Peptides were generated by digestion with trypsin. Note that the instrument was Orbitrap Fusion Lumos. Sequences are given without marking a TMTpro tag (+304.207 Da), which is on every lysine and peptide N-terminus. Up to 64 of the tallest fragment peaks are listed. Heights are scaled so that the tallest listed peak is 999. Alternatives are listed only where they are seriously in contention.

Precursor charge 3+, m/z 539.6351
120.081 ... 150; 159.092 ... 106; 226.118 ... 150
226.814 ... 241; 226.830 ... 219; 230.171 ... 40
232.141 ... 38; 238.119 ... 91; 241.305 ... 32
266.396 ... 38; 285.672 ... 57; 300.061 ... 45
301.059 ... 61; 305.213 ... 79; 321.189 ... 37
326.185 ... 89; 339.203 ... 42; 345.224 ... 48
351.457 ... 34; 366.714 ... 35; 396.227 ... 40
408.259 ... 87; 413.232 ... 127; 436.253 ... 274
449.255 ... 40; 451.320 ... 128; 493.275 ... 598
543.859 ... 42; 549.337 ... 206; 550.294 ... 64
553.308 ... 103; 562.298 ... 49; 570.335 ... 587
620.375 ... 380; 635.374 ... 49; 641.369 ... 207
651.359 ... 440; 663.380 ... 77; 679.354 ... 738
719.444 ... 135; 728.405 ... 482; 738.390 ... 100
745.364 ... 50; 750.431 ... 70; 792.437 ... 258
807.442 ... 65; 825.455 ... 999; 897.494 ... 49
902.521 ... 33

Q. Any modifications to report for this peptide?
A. No reportable modification.

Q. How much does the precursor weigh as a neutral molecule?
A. 1615.883 Da, calculated as (m/z − 1.00728) × 3.

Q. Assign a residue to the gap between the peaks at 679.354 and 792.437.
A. Gap: 113.083 | Match: leucine or isoleucine (L/I) | Residue mass: 113.084

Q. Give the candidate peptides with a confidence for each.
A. {"MGWLPSAPQLGR": "high, 99%"}

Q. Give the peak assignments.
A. 825.455 is y8 | 679.354 is b3 | 493.275 is b2 | 570.335 is y5 | 728.405 is y7 | 651.359 is a3 | 436.253 is b1 | 792.437 is b4 | 641.369 is y6 | 226.118 is PQ internal | 413.232 is y8^2 | 159.092 is Imm-W | 553.308 is y5-17 | 408.259 is a1 | 305.213 is intact tag | 807.442 is y8-18 | 285.672 is y5^2 | 345.224 is y3 | 339.203 is PQL internal | 232.141 is y2 | 321.189 is y6^2

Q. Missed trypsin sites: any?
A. Count: 0.